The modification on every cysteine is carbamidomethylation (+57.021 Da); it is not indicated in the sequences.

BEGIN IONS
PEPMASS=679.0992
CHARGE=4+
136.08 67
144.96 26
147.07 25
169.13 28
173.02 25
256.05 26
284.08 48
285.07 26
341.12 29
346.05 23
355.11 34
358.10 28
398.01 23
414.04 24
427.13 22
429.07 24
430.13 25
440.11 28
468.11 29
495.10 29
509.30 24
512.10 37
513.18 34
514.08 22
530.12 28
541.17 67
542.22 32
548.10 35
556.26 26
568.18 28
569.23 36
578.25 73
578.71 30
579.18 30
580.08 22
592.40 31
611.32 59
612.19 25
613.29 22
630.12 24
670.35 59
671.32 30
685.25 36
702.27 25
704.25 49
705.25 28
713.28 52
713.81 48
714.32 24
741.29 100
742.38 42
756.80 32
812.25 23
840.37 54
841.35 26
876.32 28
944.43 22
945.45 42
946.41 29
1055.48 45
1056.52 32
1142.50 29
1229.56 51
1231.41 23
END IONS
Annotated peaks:
  147.07 y1
  284.08 y2
  355.11 y3
  468.11 y4
  569.23 y5
  670.35 y6
  741.29 y7
  840.37 y8
  1055.48 y10
  1142.50 y11
  1229.56 y12
  713.28 y14²⁺
  756.80 y15²⁺
  173.02 b2
  530.12 b6
  945.45 b10
  414.04 b5-NH3
  144.96 a2
  346.05 a4
  671.32 y6+i
  742.38 y7+i
  841.35 y8+i
  946.41 b10+i
  1056.52 y10+i
Likeliest peptide: ATSNGVVNTTQQSPVSSSQVATTIAHK, very strong
Mods: none | Formula: C112H189N35O43 | Theoretical neutral mass: 2712.3678 Da | Precursor mass error: -0.1 ppm | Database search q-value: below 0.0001 | Observed mass: 2712.368 Da | Residues whose order the peaks leave open: A1-T2, S3-V6, V7-T10, P14-V15, S18-Q19

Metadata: The sample was sourced from Trichodesmium erythraeum IMS101. Sample details: strain: IMS101. Protein digestion was performed with trypsin. Which instrument? Orbitrap Fusion. Low-resolution MS/MS; allow 0.5 m/z on fragment masses.